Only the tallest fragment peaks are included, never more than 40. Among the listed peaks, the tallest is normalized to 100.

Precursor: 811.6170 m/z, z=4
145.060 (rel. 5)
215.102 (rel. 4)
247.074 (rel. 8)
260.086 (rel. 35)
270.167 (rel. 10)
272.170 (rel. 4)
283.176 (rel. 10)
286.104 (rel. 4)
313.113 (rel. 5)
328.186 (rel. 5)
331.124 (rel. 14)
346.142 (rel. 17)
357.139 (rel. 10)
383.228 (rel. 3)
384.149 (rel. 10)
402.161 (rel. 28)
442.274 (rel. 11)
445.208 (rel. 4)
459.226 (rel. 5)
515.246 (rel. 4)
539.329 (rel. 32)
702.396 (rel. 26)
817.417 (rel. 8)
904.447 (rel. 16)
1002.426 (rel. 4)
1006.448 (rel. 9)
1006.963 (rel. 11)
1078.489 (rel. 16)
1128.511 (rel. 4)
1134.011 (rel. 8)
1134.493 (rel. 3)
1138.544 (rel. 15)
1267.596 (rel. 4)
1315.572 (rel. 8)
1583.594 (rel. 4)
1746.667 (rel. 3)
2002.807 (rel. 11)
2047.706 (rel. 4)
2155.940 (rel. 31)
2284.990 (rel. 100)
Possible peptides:
* SGDAAIVDMVPGKPMC(+305.07)VESFSDYPPLGR (confidence 85%)
Modified residues: glutathionylation on C16
Chemical formula: C138H215N35O47S4
Monoisotopic mass: 3242.4392 Da
Mass error: -0.1 ppm
Backbone bonds with an ion: 15 of 27
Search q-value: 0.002
Fragment ions: {"b2": 145.060, "internal-VD": 215.102, "internal-DM": 247.074, "b3": 260.086, "y5^2": 270.167, "internal-PGK": 283.176, "b4-H2O": 313.113, "internal-IVD": 328.186, "b4": 331.124, "internal-VDM": 346.142, "b5-H2O": 384.149, "b5": 402.161, "y4": 442.274, "internal-VDMV": 445.208, "internal-IVDM": 459.226, "b6": 515.246, "y5": 539.329, "y6": 702.396, "y7": 817.417, "y8": 904.447, "y18-H2O^2": 1134.011, "y18-NH3^2": 1134.493, "y10": 1138.544, "y11": 1267.596, "y21^2": 1315.572, "y15": 2002.807, "y18": 2284.990}

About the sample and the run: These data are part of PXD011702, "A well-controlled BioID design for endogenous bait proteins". Derived from Homo sapiens. Experimental condition: strain: HCT116; material: cells; treatment: doxorubicin and biotin; dose: doxorubicin 1 µM; biotin 50 µM; time: 24 h; medium: McCoy's 5A with dialyzed FBS; extract: streptavidin enrichment of biotinylated proteins. Peptides were produced with trypsin as the protease. The measurements were made on Q Exactive. Fragment m/z values are singly charged equivalents where a charge could be assigned, and as recorded otherwise.